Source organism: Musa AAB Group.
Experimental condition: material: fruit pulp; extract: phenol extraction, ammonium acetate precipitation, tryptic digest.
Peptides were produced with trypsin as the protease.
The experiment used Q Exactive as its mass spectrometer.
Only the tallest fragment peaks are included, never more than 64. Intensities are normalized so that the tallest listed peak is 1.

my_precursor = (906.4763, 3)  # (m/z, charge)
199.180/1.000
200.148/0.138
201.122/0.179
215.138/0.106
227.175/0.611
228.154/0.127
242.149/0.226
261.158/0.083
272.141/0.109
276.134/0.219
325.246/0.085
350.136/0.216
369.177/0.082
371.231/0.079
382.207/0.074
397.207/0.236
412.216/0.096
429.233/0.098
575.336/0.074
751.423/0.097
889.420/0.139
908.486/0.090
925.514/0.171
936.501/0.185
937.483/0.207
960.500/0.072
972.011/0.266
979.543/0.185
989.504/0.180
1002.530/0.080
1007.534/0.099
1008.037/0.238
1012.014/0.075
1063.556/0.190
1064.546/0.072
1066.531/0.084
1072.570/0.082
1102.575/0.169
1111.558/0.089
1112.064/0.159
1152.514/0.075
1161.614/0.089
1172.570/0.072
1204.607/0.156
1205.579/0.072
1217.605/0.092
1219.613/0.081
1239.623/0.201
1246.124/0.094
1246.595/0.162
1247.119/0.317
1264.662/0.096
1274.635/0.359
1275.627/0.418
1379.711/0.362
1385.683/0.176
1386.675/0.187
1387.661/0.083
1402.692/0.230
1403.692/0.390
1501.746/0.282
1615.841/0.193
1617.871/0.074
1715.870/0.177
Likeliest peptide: LLSDFQAAGVTLVQGDIYNHESLVK
Confidence in the match: low
Competing matches: LLSDFQAAGVTLVQGDLYNHESLVK [low]
The sequence fits with Ile and with Leu.
Observed mass: 2716.407 Da
Ions assigned under the best match:
199.180: a2
215.138: y4-NH3++
227.175: b2
350.136: int SDF
429.233: b4
575.336: y5
936.501: y17++
972.011: y18++
989.504: y8
1002.530: b10
1007.534: y19++
1102.575: y9
1217.605: y10
1246.124: y23++
1274.635: y11
1385.683: y12-NH3
1386.675: y12-NH3 isotope
1402.692: y12
1403.692: y12 isotope
1501.746: y13
1615.841: b16
1715.870: y15